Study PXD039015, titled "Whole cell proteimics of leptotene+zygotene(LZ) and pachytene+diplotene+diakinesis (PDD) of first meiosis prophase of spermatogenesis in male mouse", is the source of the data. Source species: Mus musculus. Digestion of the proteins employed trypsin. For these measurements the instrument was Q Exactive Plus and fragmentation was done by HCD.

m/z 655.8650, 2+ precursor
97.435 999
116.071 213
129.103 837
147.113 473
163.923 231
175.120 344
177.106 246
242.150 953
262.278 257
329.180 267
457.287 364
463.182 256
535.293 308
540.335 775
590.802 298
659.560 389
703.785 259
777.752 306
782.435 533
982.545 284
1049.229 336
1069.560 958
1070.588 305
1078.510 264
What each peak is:
- 147.113: y1
- 457.287: y4
- 782.435: y8
- 982.545: y10
- 1069.560: y11
- 535.293: y11++
- 242.150: b2
- 329.180: b3
- 129.103: y1-H2O
- 590.802: y12-NH3++
ID: IQSSIGGPNPGRK, probability 90%
Modifications: none; Calculated mass: 1309.7102 Da; Mass error: +4.0 ppm; Backbone bonds with an ion: 5 of 12; Species: Mus musculus; Stretches of unproven order: I1-Q2, S4-I5, G6-N9, P10-R12